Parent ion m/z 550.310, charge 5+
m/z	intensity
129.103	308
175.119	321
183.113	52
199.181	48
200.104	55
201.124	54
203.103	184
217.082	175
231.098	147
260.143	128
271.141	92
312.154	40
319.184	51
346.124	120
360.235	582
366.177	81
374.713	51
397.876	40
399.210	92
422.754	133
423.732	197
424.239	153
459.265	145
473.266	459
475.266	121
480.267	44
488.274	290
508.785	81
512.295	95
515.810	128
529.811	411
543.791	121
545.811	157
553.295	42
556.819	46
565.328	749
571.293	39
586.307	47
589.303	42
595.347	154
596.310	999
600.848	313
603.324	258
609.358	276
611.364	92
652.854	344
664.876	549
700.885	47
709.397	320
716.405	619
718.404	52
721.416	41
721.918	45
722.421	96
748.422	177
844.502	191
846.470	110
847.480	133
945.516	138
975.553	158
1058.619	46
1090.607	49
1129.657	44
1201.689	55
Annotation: 565.328 b(11)²⁺; 716.405 y(6); 360.235 y(3); 664.876 b(13)²⁺; 473.266 b(9)²⁺; 529.811 b(10)²⁺; 175.119 y(1); 600.848 b(12)²⁺; 603.324 y(5); 423.732 b(8)²⁺; 844.502 y(7); 945.516 b(9); 422.754 y(7)²⁺; 475.266 y(4); 846.470 b(8); 271.141 internal AAQ; 366.177 b(4); 200.104 internal AQ; 201.124 internal LS; 718.404 b(7); 183.113 internal LS-H2O; 556.819 b(11)-NH3²⁺; 1058.619 b(10); 721.918 b(14)²⁺ 13C; 1129.657 b(11); 721.416 b(14)²⁺
Ranked matches: {"PGPNPRVQVLAAQLLSDM(+15.99)KLQDGKR": 0.90}
Modifications: oxidation on M18
Monoisotopic mass: 2746.4912 Da
Share of listed intensity explained: 50%
Protein match: MTOR-associated protein MEAK7 (MEAK7, Q6P9B6)
Protein positions: 156-180
Order not fixed by the main ion series: P1-N4, P5-V7, L15-M18, G23-K24
Looks chimeric with: TEDLVGSVVHVLSHR, charge 3, m/z 549.97; its peaks: 231.098 b(2); 346.124 b(3); 399.210 y(3); 512.295 y(4); 611.364 y(5); 748.422 y(6); 1090.607 y(10)

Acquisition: Taxon: Homo sapiens. Fragmentation used: HCD.